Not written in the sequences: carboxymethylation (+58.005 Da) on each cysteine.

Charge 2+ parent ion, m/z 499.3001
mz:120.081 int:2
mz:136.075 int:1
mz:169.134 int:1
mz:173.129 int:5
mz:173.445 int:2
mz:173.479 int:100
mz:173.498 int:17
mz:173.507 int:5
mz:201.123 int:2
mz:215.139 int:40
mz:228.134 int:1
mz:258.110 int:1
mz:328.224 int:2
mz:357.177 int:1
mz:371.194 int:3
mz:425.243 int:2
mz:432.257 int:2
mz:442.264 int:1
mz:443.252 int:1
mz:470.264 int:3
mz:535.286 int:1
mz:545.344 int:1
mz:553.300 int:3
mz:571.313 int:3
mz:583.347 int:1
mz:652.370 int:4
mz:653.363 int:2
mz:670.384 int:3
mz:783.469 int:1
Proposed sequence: TVLEQVLPV
Est. probability: 0.99
Monoisotopic mass: 996.5855 Da
Precursor error: +0.1 ppm
Explained intensity: 35%
Bonds covered: 5 of 8
Protein's organism: Sus scrofa
Residues the ladder does not order: T1-V2, L3-E4, P8-V9
Peak identities: y(2)+ (215.139), a(2)+ (173.129), b(6)-H2O+ (652.370), b(5)-H2O+ (553.300), b(5)+ (571.313), internal-VLEQ (470.264), internal-LEQ (371.194), b(6)+ (670.384), b(4)-H2O+ (425.243), b(2)+ (201.123), y(3)+ (328.224), b(6)-NH3+ (653.363), b(4)+ (443.252), b(7)+ (783.469), internal-EQV (357.177)

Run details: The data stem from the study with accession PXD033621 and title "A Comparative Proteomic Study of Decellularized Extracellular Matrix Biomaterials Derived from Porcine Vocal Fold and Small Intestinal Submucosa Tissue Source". Sample organism: Sus scrofa. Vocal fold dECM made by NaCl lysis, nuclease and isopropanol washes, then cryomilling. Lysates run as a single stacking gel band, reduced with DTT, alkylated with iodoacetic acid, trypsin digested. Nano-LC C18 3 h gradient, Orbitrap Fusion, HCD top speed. Conditions of this sample: material: vocal fold; treatment: decellularized. The sample was digested using trypsin. The spectra were recorded on Orbitrap Fusion.